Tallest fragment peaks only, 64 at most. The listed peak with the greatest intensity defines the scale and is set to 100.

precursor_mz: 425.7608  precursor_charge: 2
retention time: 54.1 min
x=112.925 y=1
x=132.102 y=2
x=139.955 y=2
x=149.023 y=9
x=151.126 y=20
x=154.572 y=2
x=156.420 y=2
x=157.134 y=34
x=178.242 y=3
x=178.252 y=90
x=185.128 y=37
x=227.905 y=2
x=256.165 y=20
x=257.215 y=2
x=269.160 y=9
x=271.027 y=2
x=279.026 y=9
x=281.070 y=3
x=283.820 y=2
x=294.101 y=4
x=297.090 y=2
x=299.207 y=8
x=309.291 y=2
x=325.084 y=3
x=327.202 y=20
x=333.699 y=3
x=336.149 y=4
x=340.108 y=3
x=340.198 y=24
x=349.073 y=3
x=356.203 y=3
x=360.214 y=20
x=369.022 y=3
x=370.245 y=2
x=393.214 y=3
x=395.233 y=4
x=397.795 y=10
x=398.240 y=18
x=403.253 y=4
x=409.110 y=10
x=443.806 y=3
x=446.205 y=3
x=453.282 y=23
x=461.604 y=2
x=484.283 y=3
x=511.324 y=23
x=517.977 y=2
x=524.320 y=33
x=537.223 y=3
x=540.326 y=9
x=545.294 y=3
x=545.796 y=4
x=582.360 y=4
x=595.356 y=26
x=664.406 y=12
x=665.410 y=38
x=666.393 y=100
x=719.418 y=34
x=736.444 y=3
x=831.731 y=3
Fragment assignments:
* 132.102 = y1 +I
* 269.160 = y2 +H
* 340.198 = y3 +A
* 453.282 = y4 +L
* 524.320 = y5 +A
* 595.356 = y6 +A
* 666.393 = y7 +A
* 333.699 = y7++
* 185.128 = b2 +AL
* 256.165 = b3 +A
* 327.202 = b4 +A
* 398.240 = b5 +A
* 511.324 = b6 +L
* 582.360 = b7 +A
* 719.418 = b8 +H
* 360.214 = b8++
* 157.134 = a2
* 299.207 = a4
* 370.245 = a5
ID: ALAAALAHI (prob. 99%)
Mods: none
Monoisotopic mass: 849.5072 Da
Bond coverage: 7 of 8
Observed mass: 849.507 Da
Residues whose order the peaks leave open: A1-L2

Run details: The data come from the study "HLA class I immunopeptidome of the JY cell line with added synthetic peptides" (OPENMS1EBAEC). In terms of species, the sample is from Homo sapiens. HLA class I peptides from JY cells, spiked with synthetic peptides; DDA LC-MS/MS with precursor range 400-650 m/z. The sample: strain: JY cell line. Proteolytic digestion was not part of the sample preparation. Peptides were fragmented with CID.